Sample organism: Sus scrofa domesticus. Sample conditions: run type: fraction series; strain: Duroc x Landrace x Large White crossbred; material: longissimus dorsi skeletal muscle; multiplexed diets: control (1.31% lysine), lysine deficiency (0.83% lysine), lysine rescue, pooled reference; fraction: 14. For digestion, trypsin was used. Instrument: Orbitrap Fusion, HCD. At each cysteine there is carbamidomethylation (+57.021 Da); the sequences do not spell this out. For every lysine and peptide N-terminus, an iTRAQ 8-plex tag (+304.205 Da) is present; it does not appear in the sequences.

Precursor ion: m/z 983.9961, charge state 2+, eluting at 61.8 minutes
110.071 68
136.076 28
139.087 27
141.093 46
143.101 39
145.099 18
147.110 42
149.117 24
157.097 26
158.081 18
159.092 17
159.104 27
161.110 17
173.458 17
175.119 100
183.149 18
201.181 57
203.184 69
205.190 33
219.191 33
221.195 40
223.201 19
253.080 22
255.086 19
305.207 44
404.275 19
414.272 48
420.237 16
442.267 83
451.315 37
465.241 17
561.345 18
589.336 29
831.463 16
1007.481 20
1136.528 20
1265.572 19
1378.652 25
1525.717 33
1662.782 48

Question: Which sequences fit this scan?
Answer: HFLEELLTTQ(+0.98)CDR
Confidence: probable, 90%
Alternative assignments: none found

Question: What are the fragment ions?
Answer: 175.119 y1 | 1007.481 y8 | 1136.528 y9 | 1265.572 y10 | 1378.652 y11 | 1525.717 y12 | 442.267 b1 | 589.336 b2 | 831.463 b4 | 414.272 a1 | 561.345 a2 | 110.071 imm H

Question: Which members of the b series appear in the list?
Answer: b1, b2 and b4.

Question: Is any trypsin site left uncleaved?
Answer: Missed cleavages: none.

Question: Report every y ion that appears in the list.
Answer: y1, y8, y9, y10, y11 and y12.